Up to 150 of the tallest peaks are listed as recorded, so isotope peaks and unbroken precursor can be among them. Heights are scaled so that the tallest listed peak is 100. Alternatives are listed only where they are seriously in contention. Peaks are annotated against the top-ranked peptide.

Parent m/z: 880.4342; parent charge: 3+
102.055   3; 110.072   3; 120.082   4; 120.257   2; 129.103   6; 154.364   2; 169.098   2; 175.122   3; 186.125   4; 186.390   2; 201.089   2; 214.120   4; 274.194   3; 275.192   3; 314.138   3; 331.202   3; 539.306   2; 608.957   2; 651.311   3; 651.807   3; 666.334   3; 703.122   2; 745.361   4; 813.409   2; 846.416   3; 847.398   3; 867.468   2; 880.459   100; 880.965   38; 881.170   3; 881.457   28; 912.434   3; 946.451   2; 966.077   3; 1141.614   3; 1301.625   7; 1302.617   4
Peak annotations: y3 331.20, y7 745.36, y8 846.42, y13 1301.63, y13++ 651.31, b2 214.12, b10 867.47, y1-H2O 129.10, a2 186.13, PTD internal 314.14, Imm-E 102.06, y13++ isotope 651.81, y13 isotope 1302.62
Potential peptides: {"NVAAGIQAAAEAEAAPTDAATPAMDPSK": "60%", "something else": "40%"}
Precursor neutral mass: 2638.281 Da

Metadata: Enzymatic digestion was performed using trypsin. Spectra were acquired by HCD fragmentation; the instrument was Orbitrap Exploris 480.